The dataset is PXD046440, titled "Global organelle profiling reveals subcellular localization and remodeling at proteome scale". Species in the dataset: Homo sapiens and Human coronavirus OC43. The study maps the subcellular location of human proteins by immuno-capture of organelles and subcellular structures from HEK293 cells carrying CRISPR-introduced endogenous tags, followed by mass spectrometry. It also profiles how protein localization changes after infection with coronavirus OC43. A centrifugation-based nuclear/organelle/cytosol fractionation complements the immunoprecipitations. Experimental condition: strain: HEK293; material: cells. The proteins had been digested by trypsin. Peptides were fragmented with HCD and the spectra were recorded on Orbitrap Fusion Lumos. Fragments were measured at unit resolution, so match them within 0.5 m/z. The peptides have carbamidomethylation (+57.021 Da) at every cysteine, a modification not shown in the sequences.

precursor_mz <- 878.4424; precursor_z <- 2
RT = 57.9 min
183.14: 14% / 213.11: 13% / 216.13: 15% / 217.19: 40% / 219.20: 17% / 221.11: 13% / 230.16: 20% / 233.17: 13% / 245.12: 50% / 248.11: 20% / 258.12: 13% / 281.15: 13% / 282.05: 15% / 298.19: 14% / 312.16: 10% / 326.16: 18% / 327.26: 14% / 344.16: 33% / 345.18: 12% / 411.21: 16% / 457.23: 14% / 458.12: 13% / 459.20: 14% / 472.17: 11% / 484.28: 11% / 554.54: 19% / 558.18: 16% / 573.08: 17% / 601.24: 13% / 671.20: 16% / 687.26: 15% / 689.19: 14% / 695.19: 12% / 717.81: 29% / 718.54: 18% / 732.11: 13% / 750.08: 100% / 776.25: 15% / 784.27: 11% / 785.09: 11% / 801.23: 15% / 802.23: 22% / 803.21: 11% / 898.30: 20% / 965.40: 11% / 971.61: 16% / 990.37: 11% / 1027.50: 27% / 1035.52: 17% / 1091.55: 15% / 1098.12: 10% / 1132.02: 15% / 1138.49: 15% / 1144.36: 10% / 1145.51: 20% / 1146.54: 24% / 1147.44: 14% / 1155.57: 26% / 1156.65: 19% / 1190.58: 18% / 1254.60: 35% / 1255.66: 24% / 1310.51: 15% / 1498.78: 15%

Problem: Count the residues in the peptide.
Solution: Residues: 14.

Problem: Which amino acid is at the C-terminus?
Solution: Lysine, written K.

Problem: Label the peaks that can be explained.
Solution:
248.11  y2 +TK
411.21  y3 +Y
558.18  y4 +M[+15.9949]
671.20  y5 +L
784.27  y6 +L
898.30  y7 +N
1027.50  y8 +E
1155.57  y9 +Q
1254.60  y10 +V
1498.78  y12 +PF
750.08  y12²⁺
258.12  b2 +WA
601.24  b5 +PFV
1138.49  y9-NH3
484.28  b4-H2O
230.16  a2 or y2-H2O
1156.65  y9 isotope
1255.66  y10 isotope

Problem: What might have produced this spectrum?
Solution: WAPFVQENLLM[+15.9949]YTK [99%]

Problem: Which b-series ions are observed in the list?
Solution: b2 and b5.